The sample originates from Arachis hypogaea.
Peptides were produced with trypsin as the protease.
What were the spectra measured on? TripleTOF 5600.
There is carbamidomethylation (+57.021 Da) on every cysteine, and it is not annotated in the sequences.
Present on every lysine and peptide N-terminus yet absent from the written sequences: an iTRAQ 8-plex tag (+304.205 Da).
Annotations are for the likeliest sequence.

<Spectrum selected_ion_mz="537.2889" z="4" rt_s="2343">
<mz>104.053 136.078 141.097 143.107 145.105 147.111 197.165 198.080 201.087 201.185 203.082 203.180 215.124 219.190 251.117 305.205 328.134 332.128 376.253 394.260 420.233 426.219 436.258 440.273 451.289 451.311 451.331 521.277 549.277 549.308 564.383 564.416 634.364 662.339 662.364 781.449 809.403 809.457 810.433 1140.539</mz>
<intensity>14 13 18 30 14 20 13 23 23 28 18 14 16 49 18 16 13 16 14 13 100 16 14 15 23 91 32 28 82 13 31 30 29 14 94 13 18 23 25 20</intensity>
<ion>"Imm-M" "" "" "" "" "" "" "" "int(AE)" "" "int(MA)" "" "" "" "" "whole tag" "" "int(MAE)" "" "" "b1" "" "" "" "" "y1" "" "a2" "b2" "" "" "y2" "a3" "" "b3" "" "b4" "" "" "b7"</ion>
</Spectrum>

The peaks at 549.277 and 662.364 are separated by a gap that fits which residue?
The gap equals 113.087 and corresponds to leucine or isoleucine (L/I), which has a residue mass of 113.084.

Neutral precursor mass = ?
2145.126 Da, where the mass equals 4 times (m/z − 1.00728).

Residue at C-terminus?
The residue is lysine (K).

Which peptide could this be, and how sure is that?
DELFMAEVNTQLK - 0.99

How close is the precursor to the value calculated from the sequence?
The theoretical m/z is 537.2973, which gives an error of -15.6 ppm.

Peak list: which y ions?
y1 and y2.

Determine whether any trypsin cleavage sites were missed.
Count: 0.

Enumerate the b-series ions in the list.
b1, b2, b3, b4 and b7.